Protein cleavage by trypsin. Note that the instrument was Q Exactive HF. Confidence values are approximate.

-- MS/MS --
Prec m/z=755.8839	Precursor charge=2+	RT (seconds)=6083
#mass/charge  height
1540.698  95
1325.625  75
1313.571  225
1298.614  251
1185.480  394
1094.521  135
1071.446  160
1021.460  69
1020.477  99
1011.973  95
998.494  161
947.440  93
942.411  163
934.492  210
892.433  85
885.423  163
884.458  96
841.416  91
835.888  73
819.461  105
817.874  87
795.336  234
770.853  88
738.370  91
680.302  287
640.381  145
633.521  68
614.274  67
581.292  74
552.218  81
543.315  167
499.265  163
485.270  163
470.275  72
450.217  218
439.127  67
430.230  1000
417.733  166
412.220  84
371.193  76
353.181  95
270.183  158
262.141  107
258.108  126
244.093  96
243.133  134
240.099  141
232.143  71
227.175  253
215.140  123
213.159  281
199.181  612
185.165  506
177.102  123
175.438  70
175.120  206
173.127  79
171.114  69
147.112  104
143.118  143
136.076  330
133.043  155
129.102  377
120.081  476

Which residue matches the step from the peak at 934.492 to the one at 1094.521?
It works out to 160.029, which fits cysteine (C) with carbamidomethylation (residue mass 160.031).

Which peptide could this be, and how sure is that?
- VLGFC[Carbamidomethyl]DYLLPADK, probability 0.99

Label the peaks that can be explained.
y4 = 430.23, a2 = 185.17, immonium F = 120.08, y1-H2O = 129.10, immonium Y = 136.08, b2 = 213.16, y11 = 1298.61, y8 = 934.49, y5 = 543.32, b3 = 270.18, immonium C(cam) = 133.04, y9 = 1094.52, y2 = 262.14, y7 = 819.46, y1 = 147.11, y4-H2O = 412.22, int C[Carbamidomethyl]DY = 439.13

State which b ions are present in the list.
b2 and b3.

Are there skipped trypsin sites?
Count: 0.

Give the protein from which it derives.
Sodium/potassium ATPase alpha (D2IJE9), residues 2 to 14.

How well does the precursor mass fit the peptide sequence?
Error -0.3 ppm vs. calculated m/z 755.8842.